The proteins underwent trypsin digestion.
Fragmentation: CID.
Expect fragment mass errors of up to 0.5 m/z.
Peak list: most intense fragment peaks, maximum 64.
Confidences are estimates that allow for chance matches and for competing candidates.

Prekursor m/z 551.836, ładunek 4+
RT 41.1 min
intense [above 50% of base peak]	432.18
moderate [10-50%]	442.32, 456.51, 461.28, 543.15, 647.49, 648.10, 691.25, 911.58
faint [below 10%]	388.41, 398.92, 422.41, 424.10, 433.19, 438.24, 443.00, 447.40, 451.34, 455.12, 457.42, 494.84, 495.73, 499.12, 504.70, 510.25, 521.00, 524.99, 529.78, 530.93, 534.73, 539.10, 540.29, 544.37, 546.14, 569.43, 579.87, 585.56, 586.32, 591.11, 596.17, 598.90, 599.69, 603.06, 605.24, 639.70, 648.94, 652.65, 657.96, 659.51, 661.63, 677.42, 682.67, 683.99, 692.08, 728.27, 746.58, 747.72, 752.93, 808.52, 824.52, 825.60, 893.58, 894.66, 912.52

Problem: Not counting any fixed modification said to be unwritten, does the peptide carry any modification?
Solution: Yes, the peptide carries a TMTpro tag on K2, a TMTpro tag on K10 and a TMTpro tag on K11.

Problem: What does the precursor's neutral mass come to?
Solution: Take the m/z, subtract 1.00728, multiply what remains by 4, and you get 2203.315 Da.

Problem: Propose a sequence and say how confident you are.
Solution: EK[TMTpro]DFSPEALK[TMTpro]K[TMTpro], probability 99%

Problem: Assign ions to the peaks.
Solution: 432.18 is y6+++; 647.49 is y6++; 461.28 is y7+++; 456.51 is b5++; 911.58 is b5; 691.25 is y7++; 442.32 is y2++; 451.34 is y1; 447.40 is b5-H2O++; 499.12 is y3++; 585.56 is b10+++; 661.63 is b9++; 912.52 is b5 13C; 824.52 is b4; 893.58 is b5-H2O; 659.51 is b3-H2O; 825.60 is b4 13C; 894.66 is b5-H2O 13C

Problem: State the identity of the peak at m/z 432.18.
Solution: The peak at m/z 432.18 belongs to y6+++, i.e. the last 6 residues (PEALKK), charge 3+.

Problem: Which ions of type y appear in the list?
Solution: y1, y2, y3, y6 and y7.

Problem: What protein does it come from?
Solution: Eukaryotic translation initiation factor 3 subunit H (EIF3H, O15372), residues 179 to 189.

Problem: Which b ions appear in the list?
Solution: b4, b5, b9 and b10.